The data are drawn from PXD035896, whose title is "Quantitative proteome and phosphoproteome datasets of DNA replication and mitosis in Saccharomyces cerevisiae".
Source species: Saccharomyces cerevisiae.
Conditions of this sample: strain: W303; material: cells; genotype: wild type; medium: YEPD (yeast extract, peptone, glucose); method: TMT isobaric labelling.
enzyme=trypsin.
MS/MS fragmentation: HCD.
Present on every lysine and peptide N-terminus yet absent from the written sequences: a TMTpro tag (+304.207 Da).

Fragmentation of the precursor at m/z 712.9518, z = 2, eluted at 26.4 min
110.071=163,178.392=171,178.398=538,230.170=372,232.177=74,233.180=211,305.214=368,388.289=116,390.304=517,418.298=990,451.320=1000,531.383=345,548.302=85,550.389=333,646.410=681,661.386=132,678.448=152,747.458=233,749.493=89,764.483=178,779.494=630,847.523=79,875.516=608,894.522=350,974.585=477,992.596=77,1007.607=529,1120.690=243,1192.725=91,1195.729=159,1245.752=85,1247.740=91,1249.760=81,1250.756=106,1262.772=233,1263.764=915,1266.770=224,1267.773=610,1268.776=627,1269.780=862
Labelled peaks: y1+ +K at 451.320, y2+ +V at 550.389, y3+ +Q at 678.448, y4+ +T at 779.494, y5+ +D at 894.522, y6+ +L at 1007.607, b1+ +I at 418.298, b2+ +L at 531.383, b3+ +D at 646.410, b4+ +T at 747.458, b5+ +Q at 875.516, b6+ +V at 974.585, a1+ at 390.304, a5+ at 847.523, cleaved tag at 305.214
Call: ILDTQVK
Estimated probability: 99%
Elemental formula: C52[13C]14H115N11[15N]4O18
Error: -0.4 ppm
Bond coverage: 6 of 6
Taxon: Saccharomyces cerevisiae